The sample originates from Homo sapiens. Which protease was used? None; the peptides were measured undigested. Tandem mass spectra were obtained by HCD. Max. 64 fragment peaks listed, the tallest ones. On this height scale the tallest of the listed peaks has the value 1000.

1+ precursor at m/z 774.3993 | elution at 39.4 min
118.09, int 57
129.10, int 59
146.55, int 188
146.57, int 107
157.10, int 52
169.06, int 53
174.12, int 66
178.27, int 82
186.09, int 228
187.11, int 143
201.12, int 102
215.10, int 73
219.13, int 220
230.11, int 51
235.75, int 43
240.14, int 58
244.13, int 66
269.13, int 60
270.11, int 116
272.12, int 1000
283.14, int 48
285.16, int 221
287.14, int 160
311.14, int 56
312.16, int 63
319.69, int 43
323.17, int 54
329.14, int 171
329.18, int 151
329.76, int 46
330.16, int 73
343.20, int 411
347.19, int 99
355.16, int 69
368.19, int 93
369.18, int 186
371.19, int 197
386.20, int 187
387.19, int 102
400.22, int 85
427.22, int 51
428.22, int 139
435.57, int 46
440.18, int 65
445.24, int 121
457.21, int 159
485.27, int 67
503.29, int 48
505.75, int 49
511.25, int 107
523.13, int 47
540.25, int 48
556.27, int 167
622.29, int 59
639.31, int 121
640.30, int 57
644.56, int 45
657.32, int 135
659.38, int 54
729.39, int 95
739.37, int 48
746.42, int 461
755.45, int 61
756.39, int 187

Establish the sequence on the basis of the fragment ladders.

The precursor ion at m/z 774.3993 carries charge 1+, so its neutral mass is 773.392 Da.

Here is the y series, read from the C-terminus and starting from water plus a proton (19.018):
y1 118.09: +99.07 = V
y2 219.13: +101.04 = T
y3 347.19: +128.06 = Q
y 503.29: +156.10 = a mass that would fit R, or G + V
Subtract the last y ion from the whole peptide (MH+): 271.11 = a mass that would fit D + R

Stepping through the b ions from the N-terminus, beginning from a proton (1.007):
b 157.10: +156.09 = a mass that would fit R, or G + V
b 272.12: +115.02 = D
b 371.19: +99.07 = V
b 428.22: +57.03 = G
b 556.27: +128.05 = Q
b 657.32: +101.05 = T
The last b ion falls 99.07 short of MH+ minus water, which corresponds to V

Partial sequence: (156.09 Da)DVGQTV.

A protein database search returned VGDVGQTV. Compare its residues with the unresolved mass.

VG accounts for the 156.09 gap (calc. 156.090).
Calculated mass 773.392 Da; observed 773.392 Da.

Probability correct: 0.99
Peak identities: 118.09 = y1 | 129.10 = a2 | 157.10 = b2 | 201.12 = y2-18 | 219.13 = y2 | 244.13 = a3 | 269.13 = GQT-18 internal | 272.12 = b3 | 285.16 = VGQ internal | 287.14 = GQT internal | 329.14 = GDVG internal | 329.18 = y3-18 | 343.20 = a4 | 347.19 = y3 | 371.19 = b4 | 386.20 = y4-18 | 387.19 = y4-17 | 400.22 = a5 | 428.22 = b5 | 485.27 = y5-18 | 503.29 = y5 | 556.27 = b6 | 639.31 = b7-18 | 640.30 = b7-17 | 657.32 = b7 | 756.39 = prec-18